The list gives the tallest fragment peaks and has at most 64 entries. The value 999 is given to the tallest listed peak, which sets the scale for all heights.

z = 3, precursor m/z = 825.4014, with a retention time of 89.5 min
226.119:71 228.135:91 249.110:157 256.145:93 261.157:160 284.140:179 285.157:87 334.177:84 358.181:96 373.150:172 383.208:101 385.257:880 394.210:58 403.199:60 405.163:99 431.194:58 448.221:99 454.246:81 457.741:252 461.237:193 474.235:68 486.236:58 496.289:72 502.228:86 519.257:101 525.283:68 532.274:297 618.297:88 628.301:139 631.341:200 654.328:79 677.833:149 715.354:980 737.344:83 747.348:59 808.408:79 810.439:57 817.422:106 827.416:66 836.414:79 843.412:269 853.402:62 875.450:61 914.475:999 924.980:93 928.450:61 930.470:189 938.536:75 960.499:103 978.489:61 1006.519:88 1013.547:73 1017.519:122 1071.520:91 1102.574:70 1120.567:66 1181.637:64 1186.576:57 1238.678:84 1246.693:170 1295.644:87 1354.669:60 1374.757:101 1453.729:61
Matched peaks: -
What it could be: no confident match
Observed mass: 2473.182 Da

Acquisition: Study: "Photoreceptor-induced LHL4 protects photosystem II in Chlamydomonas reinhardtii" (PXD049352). The sample material stems from Chlamydomonas reinhardtii. Protease: trypsin. Acquisition instrument: Orbitrap Exploris 480.